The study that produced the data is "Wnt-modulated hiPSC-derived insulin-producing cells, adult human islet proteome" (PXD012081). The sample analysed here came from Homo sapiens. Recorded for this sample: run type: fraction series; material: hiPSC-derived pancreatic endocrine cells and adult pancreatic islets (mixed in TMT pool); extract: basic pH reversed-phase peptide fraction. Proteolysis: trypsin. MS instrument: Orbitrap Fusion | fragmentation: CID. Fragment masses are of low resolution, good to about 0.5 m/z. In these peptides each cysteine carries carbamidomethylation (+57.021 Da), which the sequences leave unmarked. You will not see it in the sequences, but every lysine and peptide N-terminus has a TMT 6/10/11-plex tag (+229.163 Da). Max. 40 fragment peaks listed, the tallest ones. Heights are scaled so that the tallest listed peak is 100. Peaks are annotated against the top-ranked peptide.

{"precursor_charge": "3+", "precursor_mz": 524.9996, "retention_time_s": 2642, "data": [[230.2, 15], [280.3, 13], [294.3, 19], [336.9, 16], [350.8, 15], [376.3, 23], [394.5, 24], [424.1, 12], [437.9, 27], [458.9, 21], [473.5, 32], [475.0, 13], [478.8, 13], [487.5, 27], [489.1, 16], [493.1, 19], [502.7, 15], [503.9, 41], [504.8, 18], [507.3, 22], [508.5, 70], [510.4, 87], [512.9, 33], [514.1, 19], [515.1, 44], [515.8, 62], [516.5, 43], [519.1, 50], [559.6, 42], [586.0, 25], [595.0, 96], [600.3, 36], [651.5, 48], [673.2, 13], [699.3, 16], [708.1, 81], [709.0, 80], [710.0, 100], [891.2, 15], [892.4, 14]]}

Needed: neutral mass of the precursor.
A neutral mass of 1571.977 Da follows from (m/z − 1.00728) × 3.

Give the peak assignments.
* 595.0 = b(8)++
* 515.8 = b(6)++
* 519.1 = precursor-H2O+++
* 651.5 = b(9)++
* 559.6 = b(7)++ or a(1)+
* 600.3 = y(6)+
* 487.5 = b(5)++
* 586.0 = b(8)-H2O++
* 394.5 = b(3)++
* 294.3 = b(1)++
* 699.3 = y(7)+

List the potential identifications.
1. KISSVGSALPR: high